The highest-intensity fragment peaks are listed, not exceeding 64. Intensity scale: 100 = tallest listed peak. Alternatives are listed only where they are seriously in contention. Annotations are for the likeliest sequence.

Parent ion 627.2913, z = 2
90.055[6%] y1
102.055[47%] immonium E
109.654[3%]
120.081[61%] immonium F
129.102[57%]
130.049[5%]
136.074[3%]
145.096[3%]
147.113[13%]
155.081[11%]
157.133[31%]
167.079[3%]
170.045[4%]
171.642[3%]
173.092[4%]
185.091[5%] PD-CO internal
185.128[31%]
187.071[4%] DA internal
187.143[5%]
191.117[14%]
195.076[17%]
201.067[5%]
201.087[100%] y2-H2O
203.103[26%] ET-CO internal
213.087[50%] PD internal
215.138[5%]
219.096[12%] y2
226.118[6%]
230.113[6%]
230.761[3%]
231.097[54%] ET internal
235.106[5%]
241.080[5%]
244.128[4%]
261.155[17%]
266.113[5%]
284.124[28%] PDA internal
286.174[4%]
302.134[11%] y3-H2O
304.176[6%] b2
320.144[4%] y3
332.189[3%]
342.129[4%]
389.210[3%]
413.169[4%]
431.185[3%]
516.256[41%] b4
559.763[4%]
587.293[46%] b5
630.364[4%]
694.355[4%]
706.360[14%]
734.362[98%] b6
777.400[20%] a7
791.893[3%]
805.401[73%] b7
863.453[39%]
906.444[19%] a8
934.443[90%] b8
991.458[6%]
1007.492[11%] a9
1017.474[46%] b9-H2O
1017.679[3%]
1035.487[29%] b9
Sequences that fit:
* RFPDAFAETEA (0.99)
Chemical formula: C56H80N14O19; Theoretical neutral mass: 1252.5724 Da; Precursor mass error: -3.5 ppm; Protein: Uncharacterized protein (BJF96_g7221, A0A2J8BXG0); Residues: 212-222; Organism: Verticillium dahliae; Precursor neutral mass: 1252.568 Da

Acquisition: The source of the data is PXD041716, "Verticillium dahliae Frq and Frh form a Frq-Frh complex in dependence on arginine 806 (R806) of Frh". Species sampled: Verticillium dahliae JR2. Experimental condition: strain: JR2; material: mycelium; medium: simulated xylem medium; time: 2 days; extract: GFP pull-down eluate. The enzyme used for digestion was trypsin. The instrument was Q Exactive HF. Fragment peaks have been charge-reduced to 1+ wherever their charge could be determined.